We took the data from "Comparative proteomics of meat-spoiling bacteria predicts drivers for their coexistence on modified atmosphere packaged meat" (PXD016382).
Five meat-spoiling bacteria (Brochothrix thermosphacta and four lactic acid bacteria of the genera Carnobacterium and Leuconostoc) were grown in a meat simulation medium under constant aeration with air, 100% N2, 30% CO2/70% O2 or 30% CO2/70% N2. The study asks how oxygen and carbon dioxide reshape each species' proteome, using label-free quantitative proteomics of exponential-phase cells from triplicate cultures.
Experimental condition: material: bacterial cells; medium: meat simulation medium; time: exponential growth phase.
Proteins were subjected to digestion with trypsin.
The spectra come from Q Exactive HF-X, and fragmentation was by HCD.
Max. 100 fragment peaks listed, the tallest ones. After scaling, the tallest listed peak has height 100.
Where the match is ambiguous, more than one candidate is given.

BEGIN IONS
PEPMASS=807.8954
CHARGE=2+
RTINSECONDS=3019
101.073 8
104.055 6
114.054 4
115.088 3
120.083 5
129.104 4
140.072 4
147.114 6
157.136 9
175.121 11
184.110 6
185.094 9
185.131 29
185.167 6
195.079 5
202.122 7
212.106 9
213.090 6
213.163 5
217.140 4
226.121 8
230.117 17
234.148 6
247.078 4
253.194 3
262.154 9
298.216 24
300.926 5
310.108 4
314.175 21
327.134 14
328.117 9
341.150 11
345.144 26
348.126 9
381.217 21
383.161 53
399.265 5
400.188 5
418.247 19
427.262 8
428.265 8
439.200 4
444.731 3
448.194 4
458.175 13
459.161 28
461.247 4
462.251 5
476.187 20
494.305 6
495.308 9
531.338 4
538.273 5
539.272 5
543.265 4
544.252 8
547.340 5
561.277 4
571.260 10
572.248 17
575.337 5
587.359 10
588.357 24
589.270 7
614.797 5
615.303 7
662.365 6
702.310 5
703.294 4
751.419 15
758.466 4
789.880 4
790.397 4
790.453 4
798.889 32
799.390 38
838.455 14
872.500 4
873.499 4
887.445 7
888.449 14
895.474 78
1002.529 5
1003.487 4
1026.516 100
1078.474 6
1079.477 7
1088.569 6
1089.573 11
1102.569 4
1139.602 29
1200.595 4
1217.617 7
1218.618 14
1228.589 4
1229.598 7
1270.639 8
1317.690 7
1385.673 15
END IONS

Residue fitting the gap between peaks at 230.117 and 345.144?
That is a gap of 115.027, so it matches aspartate (D) (residue mass 115.027).

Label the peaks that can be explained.
175.121 -> y1+ +R | 262.154 -> y2+ +S | 418.247 -> y4+ +GV | 588.357 -> y6+ +GI | 751.419 -> y7+ +Y | 838.455 -> y8+ +S | 895.474 -> y9+ +G | 1026.516 -> y10+ +M | 1139.602 -> y11+ +I | 1270.639 -> y12+ +M | 1385.673 -> y13+ +D | 230.117 -> b2+ +QT | 345.144 -> b3+ +D | 476.187 -> b4+ +M | 589.270 -> b5+ +I | 212.106 -> b2-H2O+ | 213.090 -> b2-NH3+ | 327.134 -> b3-H2O+ | 328.117 -> b3-NH3+ | 458.175 -> b4-H2O+ | 459.161 -> b4-NH3+ | 571.260 -> b5-H2O+ | 572.248 -> b5-NH3+ | 702.310 -> b6-H2O+ | 703.294 -> b6-NH3+ | 101.073 -> a1+ | 202.122 -> a2+ | 448.194 -> a4+ | 561.277 -> a5+ | 798.889 -> precursor-H2O++ | 247.078 -> internal DM | 348.126 -> internal TDM | 104.055 -> M immonium | 799.390 -> precursor-H2O++ iso1

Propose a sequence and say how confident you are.
* QTDMIMGSYGIGVSR (high, 99%)

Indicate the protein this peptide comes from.
Proline--tRNA ligase (proS, A0AB35G0Z0, Leuconostoc gelidum), residues 435 to 449; it is shared, with other genes numbering 1.

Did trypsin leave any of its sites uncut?
Missed sites: 0.